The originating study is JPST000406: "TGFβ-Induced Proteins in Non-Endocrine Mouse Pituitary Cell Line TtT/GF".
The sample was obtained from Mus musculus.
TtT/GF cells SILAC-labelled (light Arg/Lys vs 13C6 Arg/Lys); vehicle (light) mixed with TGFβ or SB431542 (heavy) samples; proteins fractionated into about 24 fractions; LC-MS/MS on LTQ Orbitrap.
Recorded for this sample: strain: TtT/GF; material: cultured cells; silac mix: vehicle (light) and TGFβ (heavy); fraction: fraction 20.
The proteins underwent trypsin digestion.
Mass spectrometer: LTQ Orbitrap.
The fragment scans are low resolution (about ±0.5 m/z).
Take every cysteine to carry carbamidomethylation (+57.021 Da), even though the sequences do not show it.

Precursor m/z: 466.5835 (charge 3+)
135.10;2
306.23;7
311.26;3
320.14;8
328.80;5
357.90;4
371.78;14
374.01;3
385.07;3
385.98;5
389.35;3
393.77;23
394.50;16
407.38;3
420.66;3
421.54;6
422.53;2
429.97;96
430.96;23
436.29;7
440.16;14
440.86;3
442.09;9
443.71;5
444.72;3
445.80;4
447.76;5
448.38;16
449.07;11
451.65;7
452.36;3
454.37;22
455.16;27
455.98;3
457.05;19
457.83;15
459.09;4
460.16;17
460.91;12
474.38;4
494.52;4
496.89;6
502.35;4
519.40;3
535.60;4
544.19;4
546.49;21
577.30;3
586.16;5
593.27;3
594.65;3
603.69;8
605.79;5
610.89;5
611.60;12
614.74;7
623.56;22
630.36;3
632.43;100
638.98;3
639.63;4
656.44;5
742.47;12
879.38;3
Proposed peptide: K[Label:13C(6)]GDVLHMHYTGK[Label:13C(6)] [almost certain, 99%]
Mods: a heavy SILAC label on K1 and a heavy SILAC label on K12
Chemical formula: C49[13C]12H96N18O17S
Calculated monoisotopic mass: 1396.7324 Da
Cleavages seen: 8 of 11
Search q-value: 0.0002
Species: Mus musculus
Precursor neutral mass: 1396.729 Da
Residues the ladder does not order: G2-D3, T10-K12
Identified fragments:
311.26 → y3
320.14 → b6-NH3²⁺ or b6-H2O²⁺
328.80 → b6²⁺
371.78 → y6²⁺
394.50 → b7²⁺
440.16 → y7²⁺
474.38 → y4
496.89 → y8²⁺
519.40 → b5
546.49 → y9²⁺
593.27 → y5-H2O
623.56 → b11²⁺ or y11-H2O²⁺
632.43 → y11²⁺
656.44 → b6
742.47 → y6
879.38 → y7